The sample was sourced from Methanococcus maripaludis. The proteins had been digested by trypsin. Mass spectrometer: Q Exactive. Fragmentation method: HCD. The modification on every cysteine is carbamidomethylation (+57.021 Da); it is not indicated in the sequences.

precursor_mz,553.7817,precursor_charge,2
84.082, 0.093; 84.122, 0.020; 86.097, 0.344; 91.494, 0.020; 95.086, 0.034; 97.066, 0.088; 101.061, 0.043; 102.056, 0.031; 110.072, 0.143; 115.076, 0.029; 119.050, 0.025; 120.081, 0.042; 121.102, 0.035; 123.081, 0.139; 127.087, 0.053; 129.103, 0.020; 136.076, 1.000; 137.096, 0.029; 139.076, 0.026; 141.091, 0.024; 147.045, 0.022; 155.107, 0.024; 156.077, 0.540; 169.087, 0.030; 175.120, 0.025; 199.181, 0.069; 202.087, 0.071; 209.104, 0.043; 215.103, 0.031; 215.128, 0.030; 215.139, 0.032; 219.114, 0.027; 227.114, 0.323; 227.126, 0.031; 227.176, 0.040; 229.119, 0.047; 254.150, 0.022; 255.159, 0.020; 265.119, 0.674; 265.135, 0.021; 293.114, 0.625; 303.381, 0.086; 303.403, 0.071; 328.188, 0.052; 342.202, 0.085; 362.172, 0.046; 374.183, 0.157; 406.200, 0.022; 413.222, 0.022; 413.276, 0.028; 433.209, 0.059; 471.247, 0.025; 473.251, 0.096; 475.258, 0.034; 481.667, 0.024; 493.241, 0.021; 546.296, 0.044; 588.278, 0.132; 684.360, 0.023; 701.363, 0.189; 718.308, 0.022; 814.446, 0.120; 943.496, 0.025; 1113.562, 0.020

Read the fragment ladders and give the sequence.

The 2+ precursor ion, m/z 553.7817, has neutral mass 1105.549 Da.

y ions read from the C-terminal end; the starting point is water plus a proton (19.018):
y1 156.077: +137.059 = H
y2 227.114: +71.037 = A
y3 374.183: +147.069 = F
y4 473.251: +99.068 = V
y5 588.278: +115.027 = D
y6 701.363: +113.085 = L/I
y7 814.446: +113.083 = L/I
y8 943.496: +129.050 = E
Taking the last y ion from MH+ leaves 163.06 = Y

b series, reading in from the N-terminus, initial value a proton (1.007):
b2 293.114: +292.107 = a gap that fits E + Y (order open)
b3 406.200: +113.086 = L/I

The peptide YEILDVFAH is the match, with a theoretical mass of 1105.544 Da. These steps cannot tell L from I.

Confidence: secure, 99%
Fragment ions:
mz,ion
156.08,y1
227.11,y2
374.18,y3
473.25,y4
588.28,y5
701.36,y6
814.45,y7
943.50,y8
293.11,b2
406.20,b3
209.10,y2-18
265.12,a2
199.18,int. IL-28
215.10,int. DV
219.11,int. FA
227.18,int. IL
229.12,int. LD
328.19,int. LDV
342.20,int. ILD
362.17,int. DVF
433.21,int. DVFA
471.25,int. EILD
475.26,int. LDVF
86.10,Imm-L/I
102.06,Imm-E
110.07,Imm-H
120.08,Imm-F
136.08,Imm-Y